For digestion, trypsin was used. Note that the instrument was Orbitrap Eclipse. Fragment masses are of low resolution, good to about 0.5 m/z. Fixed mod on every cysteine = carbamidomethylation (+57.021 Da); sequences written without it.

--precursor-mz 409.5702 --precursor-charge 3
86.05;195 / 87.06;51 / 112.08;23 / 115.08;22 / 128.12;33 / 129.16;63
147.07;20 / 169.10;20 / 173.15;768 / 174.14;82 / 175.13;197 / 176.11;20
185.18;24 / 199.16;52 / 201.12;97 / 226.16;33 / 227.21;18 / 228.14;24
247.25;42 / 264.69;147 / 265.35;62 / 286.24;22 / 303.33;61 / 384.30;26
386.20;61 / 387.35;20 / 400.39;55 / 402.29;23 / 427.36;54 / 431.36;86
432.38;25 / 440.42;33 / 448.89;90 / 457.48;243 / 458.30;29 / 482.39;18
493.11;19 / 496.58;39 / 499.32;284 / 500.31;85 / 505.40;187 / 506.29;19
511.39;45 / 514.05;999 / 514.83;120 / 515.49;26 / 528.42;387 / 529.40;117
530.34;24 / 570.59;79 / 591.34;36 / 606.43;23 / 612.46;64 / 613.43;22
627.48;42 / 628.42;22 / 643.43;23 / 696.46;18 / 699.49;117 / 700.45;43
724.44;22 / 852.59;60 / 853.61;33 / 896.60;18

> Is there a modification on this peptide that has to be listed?
Negative.

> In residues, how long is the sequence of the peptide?
The peptide is 10 residues long.

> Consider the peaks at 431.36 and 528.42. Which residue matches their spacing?
Delta = 97.06; match: proline (P) (residue mass 97.05).

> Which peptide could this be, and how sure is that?
SLLNRDPQKR 0.99

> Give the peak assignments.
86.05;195 [immonium L/I] / 87.06;51 [?] / 112.08;23 [?] / 115.08;22 [?] / 128.12;33 [?] / 129.16;63 [?]
147.07;20 [?] / 169.10;20 [?] / 173.15;768 [a2] / 174.14;82 [?] / 175.13;197 [y1] / 176.11;20 [?]
185.18;24 [?] / 199.16;52 [?] / 201.12;97 [b2] / 226.16;33 [?] / 227.21;18 [?] / 228.14;24 [?]
247.25;42 [?] / 264.69;147 [y4 2+] / 265.35;62 [?] / 286.24;22 [?] / 303.33;61 [y2] / 384.30;26 [?]
386.20;61 [?] / 387.35;20 [?] / 400.39;55 [?] / 402.29;23 [?] / 427.36;54 [?] / 431.36;86 [y3]
432.38;25 [y3 isotope] / 440.42;33 [?] / 448.89;90 [?] / 457.48;243 [y7 2+] / 458.30;29 [?] / 482.39;18 [?]
493.11;19 [?] / 496.58;39 [?] / 499.32;284 [?] / 500.31;85 [?] / 505.40;187 [?] / 506.29;19 [?]
511.39;45 [y4-NH3] / 514.05;999 [y8 2+] / 514.83;120 [?] / 515.49;26 [?] / 528.42;387 [y4] / 529.40;117 [y4 isotope]
530.34;24 [?] / 570.59;79 [y9 2+] / 591.34;36 [?] / 606.43;23 [?] / 612.46;64 [?] / 613.43;22 [?]
627.48;42 [?] / 628.42;22 [?] / 643.43;23 [y5] / 696.46;18 [?] / 699.49;117 [b6] / 700.45;43 [b6 isotope]
724.44;22 [?] / 852.59;60 [?] / 853.61;33 [?] / 896.60;18 [?]